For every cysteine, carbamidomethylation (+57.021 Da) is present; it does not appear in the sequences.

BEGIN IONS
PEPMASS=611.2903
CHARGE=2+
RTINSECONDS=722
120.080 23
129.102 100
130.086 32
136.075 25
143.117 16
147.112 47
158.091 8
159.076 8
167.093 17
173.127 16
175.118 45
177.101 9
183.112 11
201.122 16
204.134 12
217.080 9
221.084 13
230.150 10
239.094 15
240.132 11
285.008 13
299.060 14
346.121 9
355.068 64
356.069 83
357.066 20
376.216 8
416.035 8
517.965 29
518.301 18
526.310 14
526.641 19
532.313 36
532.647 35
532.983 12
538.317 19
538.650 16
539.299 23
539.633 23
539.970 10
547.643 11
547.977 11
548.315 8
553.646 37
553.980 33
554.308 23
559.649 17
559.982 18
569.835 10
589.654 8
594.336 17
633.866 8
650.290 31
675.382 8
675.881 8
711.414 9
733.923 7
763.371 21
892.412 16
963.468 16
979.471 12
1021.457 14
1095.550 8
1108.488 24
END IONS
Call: ISEEICNSAAK - 99%
Molecular formula: C49H84N14O20S
Theoretical neutral mass: 1220.5707 Da
Bonds covered: 7 of 10
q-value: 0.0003
Order taken from the database: C6-N7, S8-A10
Fragment annotation: {"y1-H2O": 129.102, "y1": 147.112, "y1-NH3": 130.086, "y6": 650.290, "y10": 1108.488, "y7": 763.371, "y8": 892.412, "a2": 173.127, "b2": 201.122, "y9": 1021.457, "b2-H2O": 183.112, "y4": 376.216}

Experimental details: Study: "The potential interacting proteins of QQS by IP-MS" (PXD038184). Species of origin: Arabidopsis thaliana. The peptides result from digestion with trypsin. MS2 spectra: HCD, acquired on LTQ.